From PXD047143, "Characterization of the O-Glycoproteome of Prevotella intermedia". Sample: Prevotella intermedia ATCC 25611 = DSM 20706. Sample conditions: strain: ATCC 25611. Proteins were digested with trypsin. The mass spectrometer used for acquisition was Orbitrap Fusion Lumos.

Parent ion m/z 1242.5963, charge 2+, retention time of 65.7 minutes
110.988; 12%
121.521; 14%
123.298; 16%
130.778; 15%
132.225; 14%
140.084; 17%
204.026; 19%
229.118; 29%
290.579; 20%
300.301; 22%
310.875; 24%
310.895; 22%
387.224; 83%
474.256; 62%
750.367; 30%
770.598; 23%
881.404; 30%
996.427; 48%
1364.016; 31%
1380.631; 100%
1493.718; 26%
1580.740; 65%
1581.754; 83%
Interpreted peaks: {"y3 +PE(me)K": 387.224, "y4 +S": 474.256, "y6 +FE": 750.367, "y7 +M": 881.404, "y8 +D": 996.427, "y12": 1380.631, "y13 +I": 1493.718, "y14 +S": 1580.740, "b2 +VE": 229.118, "y14 isotope": 1581.754}
Sequences that fit:
- VEANTEFISIAEAIDMFESPE(me)K, 0.40
Precursor neutral mass: 2483.178 Da